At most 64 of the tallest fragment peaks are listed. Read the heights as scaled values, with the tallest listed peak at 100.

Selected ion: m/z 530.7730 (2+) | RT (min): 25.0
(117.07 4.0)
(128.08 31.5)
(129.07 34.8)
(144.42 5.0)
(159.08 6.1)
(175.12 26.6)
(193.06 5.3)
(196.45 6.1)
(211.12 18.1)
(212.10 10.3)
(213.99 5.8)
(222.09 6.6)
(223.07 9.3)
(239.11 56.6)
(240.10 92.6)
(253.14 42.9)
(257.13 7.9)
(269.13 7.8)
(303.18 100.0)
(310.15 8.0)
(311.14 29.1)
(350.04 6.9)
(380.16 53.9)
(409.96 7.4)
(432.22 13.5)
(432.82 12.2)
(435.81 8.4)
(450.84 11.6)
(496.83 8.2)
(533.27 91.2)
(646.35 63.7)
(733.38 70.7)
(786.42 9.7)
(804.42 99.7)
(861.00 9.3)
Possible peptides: {"QQASLTEQR": 0.99}
Calculated monoisotopic mass: 1059.5309 Da
Precursor error: +0.5 ppm
Matched intensity: 69%
Protein match: Rap1 GTPase-GDP dissociation stimulator 1 (RAP1GDS1, P52306)
Location: 594-602
Order taken from the database: none
What each peak is: 175.12 is y1 +R, 303.18 is y2 +Q, 432.22 is y3 +E, 533.27 is y4 +T, 646.35 is y5 +L, 733.38 is y6 +S, 804.42 is y7 +A, 257.13 is b2 +QQ, 786.42 is y7-H2O, 239.11 is b2-H2O, 240.10 is b2-NH3, 310.15 is b3-H2O, 311.14 is b3-NH3, 159.08 is int. AS

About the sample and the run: Sample from Homo sapiens. How were the ions fragmented? By HCD.